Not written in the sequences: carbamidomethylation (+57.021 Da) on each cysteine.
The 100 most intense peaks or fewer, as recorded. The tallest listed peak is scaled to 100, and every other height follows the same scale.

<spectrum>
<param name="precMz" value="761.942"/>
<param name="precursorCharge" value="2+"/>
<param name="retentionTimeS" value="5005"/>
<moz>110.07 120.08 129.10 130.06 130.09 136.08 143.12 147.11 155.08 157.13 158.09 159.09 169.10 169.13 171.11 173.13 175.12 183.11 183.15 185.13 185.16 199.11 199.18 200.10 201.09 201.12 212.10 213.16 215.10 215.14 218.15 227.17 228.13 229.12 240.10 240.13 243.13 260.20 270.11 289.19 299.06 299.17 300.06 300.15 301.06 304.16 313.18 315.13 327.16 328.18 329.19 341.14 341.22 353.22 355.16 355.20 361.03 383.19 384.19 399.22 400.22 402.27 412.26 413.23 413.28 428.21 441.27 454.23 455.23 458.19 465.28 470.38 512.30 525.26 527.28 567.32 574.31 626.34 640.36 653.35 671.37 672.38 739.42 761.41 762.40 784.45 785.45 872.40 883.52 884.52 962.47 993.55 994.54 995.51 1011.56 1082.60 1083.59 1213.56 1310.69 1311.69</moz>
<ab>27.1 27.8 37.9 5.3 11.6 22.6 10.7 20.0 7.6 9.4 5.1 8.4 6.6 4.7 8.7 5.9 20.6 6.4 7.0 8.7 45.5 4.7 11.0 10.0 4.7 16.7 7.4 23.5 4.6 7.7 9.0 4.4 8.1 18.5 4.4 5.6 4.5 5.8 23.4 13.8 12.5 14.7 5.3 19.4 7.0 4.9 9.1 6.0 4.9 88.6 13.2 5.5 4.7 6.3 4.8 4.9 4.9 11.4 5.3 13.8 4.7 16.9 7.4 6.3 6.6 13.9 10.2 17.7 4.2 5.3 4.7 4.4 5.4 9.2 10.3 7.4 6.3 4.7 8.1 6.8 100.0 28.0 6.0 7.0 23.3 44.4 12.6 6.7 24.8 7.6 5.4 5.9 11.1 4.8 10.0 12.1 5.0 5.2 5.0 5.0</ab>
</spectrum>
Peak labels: 147.11 y1 +K, 218.15 y2 +A, 289.19 y3 +A, 402.27 y4 +L, 574.31 y6 +GD, 671.37 y7 +P, 784.45 y8 +L, 883.52 y9 +V, 213.16 b2 +IV, 328.18 b3 +D, 441.27 b4 +L, 512.30 b5 +A, 640.36 b6 +Q, 739.42 b7 +V, 129.10 y1-H2O, 130.09 y1-NH3, 201.12 y2-NH3, 653.35 y7-H2O, 185.16 a2, 270.11 int PGD, 299.17 int AQV, 300.15 int DLA, 313.18 int LAQ, 341.22 int QVL, 383.19 int LPGD, 399.22 int VDLA, 428.21 int DLAQ, 454.23 int PGDLA, 525.26 int PGDLAA, 329.19 b3 M+1, 384.19 int LPGD M+1, 400.22 int VDLA M+1, 455.23 int PGDLA M+1, 672.38 y7 M+1, 785.45 y8 M+1, 884.52 y9 M+1
Interpretation: IVDLAQVLPGDLAAK (99%)
Modified residues: none; Elemental formula: C69H119N17O21; Protein's organism: Nitrospira moscoviensis; Residues the ladder does not order: I1-V2, G10-D11

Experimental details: The sample originates from Nitrospira moscoviensis. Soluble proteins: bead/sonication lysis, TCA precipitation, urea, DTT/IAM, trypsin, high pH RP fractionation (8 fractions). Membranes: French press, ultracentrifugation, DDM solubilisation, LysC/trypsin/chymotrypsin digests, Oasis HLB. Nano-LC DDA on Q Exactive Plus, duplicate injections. Sample conditions: run type: fraction series; strain: M-1; genome: NZ_CP011801.1; material: cells; medium: NOB mineral salts medium with nitrite; setting: membrane bioreactor, steady state; extract: soluble protein fraction, high pH reversed-phase fractionated; fraction: high pH fraction 6. Proteins were cut into peptides with trypsin.